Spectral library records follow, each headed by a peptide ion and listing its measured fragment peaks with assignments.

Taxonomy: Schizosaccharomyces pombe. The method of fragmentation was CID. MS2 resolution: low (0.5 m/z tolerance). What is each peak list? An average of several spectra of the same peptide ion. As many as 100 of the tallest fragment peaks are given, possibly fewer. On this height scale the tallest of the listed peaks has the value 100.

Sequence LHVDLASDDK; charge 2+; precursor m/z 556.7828
178.1 3
183.4 4
190.1 3
197.2 4
209.2 3
210.0 5
223.2 3 a2
226.2 3
234.1 12 b2-NH3
244.1 3 y2-H2O
251.1 44 b2
252.3 6
256.7 10
262.1 14 y2
263.2 3
279.5 3
292.4 21
328.3 58
329.3 3
332.2 4 b3-H2O
347.1 5
350.1 20 b3
351.3 3 b3 13C
360.3 3
371.3 3
377.1 3 y3
409.1 3
410.4 6
434.0 2
442.3 4
443.2 3
447.9 4
455.7 8
464.4 14
465.2 9 b4
475.4 3
476.4 3
484.5 5
485.2 2
491.0 5
491.8 3
494.6 3
496.2 4
496.6 3
497.7 6
500.4 41 y9++
500.8 8
503.0 3
504.3 2
505.4 4
507.4 8
508.0 6
511.3 2
512.4 4
513.4 5
515.2 3
517.3 5
520.3 3
521.1 8
522.1 3
523.2 4
525.0 3
526.6 3
528.1 2
529.8 7
530.7 2
533.3 3
573.4 4
578.3 6 b5
582.2 2
617.2 2
635.9 2
648.3 15 y6
649.3 9
650.2 3
654.2 5
668.8 3
685.4 3
712.5 5
716.5 2
722.3 4
735.9 3
738.4 3
759.5 2
763.3 38 y7
764.5 9
800.4 19
801.4 9
816.3 4
819.4 2
833.5 2
844.3 3
851.5 14 b8
852.4 7 b8 13C
862.3 100 y8
863.3 30 y8 13C
896.6 2
966.5 5 b9
967.4 2 b9 13C
999.5 2 y9
Confidence in the match: 0.99

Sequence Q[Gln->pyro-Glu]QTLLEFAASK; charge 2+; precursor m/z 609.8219
221.1 5
234.1 9 y2
267.0 16
281.2 5
285.1 3
305.3 12 y3
323.2 3 b3-H2O
341.3 8 b3
355.0 95
376.3 16 y4
400.9 4
406.4 3
426.3 10 a4
436.3 15 b4-H2O
453.7 5
454.3 43 b4
462.1 3
472.1 5
479.2 4
480.0 5
493.1 5
497.3 5
502.7 4
505.1 9
510.3 10
522.7 12
523.3 56 y5
525.0 5
539.1 4
542.0 5
545.5 6
546.5 3
548.5 4
549.4 4
550.4 4
555.2 4
560.3 5
564.5 5
565.0 6
566.7 9
567.4 68 b5
568.4 3 b5 13C
572.9 6
574.0 6
574.9 41
577.2 4
578.7 6
582.8 7
583.3 16
586.6 7
587.5 4
588.5 9
589.6 5
591.7 21
592.4 17
594.3 5
595.3 9
596.1 3
597.7 8
600.2 21
601.0 79 precursor-H2O++
620.1 3
631.1 3
634.5 5
647.9 3
652.4 100 y6
658.3 4
678.6 4
681.6 4
696.4 37 b6
713.5 5
716.1 5
716.8 4
719.7 5
722.5 4
725.7 8
729.5 4
730.2 4
742.3 3
746.5 7
747.7 6
765.4 82 y7
769.3 4
771.8 4
774.1 5
782.5 9
783.1 9
784.1 4
792.7 6
799.5 3
843.4 15 b7
847.4 3
856.7 3
878.8 5
914.3 23 b8
979.6 6 y9
985.4 26 b9
1003.6 4
1044.7 4
1072.5 10 b10
Confidence in the match: 0.99